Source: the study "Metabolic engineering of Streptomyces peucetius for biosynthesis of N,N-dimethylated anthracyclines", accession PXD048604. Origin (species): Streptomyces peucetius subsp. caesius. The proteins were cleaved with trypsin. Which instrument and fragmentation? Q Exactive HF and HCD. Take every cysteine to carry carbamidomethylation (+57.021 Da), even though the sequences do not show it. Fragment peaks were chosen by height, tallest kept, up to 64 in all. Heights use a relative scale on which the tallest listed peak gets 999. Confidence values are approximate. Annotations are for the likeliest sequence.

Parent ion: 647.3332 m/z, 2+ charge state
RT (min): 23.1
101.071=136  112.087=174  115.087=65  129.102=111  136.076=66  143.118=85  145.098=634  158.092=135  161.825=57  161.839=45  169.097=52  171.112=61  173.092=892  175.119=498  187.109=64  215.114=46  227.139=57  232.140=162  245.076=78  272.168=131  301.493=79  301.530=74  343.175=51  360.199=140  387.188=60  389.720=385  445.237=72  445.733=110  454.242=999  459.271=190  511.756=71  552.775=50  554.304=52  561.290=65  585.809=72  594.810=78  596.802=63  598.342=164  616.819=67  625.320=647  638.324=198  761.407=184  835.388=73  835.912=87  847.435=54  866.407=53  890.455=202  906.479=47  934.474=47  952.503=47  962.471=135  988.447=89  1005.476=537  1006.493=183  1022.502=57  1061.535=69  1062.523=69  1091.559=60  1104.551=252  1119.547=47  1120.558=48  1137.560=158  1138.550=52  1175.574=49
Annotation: 175.119 y1, 232.140 y2, 360.199 y3, 459.271 y4, 389.720 y6^2, 454.242 y7^2, 1022.502 y8, 511.756 y8^2, 561.290 y9^2, 596.802 y10^2, 173.092 b2, 387.188 b4, 835.388 b7, 1062.523 b9, 1119.547 b10, 158.092 y1-NH3, 215.114 y2-NH3, 343.175 y3-NH3, 598.342 y5-NH3, 761.407 y6-NH3, 890.455 y7-NH3, 445.237 y7-H2O^2, 445.733 y7-NH3^2, 1005.476 y8-NH3, 1104.551 y9-NH3, 552.775 y9-NH3^2, 1175.574 y10-NH3, 145.098 a2, 638.324 p-H2O^2, 143.118 int(AV-CO), 171.112 int(AV), 245.076 int(DE), 101.071 imm. Q, 112.087 imm. R-NH3, 136.076 imm. Y, 1120.558 b10 M+1
Peptide candidates: {"TAVDEYRVQGR": "near certain"}
Calculated monoisotopic mass: 1292.6473 Da; Precursor error: +3.5 ppm; Matched intensity: 72%; Backbone bonds with an ion: 9 of 10; Protein: DNA gyrase subunit A (gyrA, A0ABY6I8N7); Measured neutral mass: 1292.652 Da; Stretches of unproven order: Y6-R7